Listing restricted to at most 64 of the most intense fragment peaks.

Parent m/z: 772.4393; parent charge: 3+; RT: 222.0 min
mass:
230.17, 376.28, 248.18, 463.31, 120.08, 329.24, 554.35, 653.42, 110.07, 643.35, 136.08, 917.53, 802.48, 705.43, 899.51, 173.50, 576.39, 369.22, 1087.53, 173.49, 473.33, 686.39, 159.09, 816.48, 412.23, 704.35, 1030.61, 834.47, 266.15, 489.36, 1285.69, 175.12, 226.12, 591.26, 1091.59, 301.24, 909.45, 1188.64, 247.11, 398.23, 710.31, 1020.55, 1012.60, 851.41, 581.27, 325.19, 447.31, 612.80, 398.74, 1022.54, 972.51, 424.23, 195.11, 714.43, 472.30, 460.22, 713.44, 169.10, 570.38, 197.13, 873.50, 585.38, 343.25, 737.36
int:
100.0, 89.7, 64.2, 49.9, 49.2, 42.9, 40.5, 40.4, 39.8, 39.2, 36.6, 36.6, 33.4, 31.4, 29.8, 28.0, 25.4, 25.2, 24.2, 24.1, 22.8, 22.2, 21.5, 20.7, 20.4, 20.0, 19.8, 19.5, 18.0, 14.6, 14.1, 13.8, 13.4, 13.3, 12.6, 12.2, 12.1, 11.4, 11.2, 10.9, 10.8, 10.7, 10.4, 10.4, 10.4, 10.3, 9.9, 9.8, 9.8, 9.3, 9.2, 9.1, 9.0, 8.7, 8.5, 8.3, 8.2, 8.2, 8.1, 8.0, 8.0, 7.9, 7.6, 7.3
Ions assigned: 230.17 cleaved tag | 376.28 y1 | 463.31 y2 | 329.24 b1 | 554.35 b3 | 653.42 b4 | 643.35 y9++ | 136.08 immonium Y | 917.53 b6 | 705.43 y4 | 899.51 b6-H2O | 576.39 y3 | 159.09 immonium W | 816.48 b5 | 1030.61 b7 | 834.47 y5 | 266.15 internal-PPA | 1285.69 y9 | 226.12 internal-PQ | 1091.59 y7 | 301.24 a1 | 1188.64 y8 | 710.31 internal-PPAWEE | 1020.55 y6 | 1012.60 b7-H2O | 581.27 internal-PPAWE | 325.19 internal-PQV | 195.11 internal-PP | 169.10 internal-PA
Plausible peptides:
- (tmt)-VPQVYTLPPAWEELSK(tmt) (confidence 0.99)
Modifications: a TMT 6/10/11-plex tag on the N-terminus and a TMT 6/10/11-plex tag on K16 | Chemical formula: C104[13C]8H173N21[15N]2O29 | Calculated mass: 2314.2979 Da | Precursor error: -0.8 ppm | Bond coverage: 14 of 15 | Neutral mass: 2314.296 Da | Order not shown by the fragments: P2-Q3

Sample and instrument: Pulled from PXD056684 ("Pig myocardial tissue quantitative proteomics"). Derived from Sus scrofa domesticus. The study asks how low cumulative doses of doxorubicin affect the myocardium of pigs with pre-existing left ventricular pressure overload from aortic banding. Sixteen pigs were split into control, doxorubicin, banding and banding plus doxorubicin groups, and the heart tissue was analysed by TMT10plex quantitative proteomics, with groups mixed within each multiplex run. Recorded for this sample: strain: Large White; material: myocardial tissue. Proteolysis was carried out with trypsin. The spectra come from Orbitrap Fusion, and fragmentation was by HCD.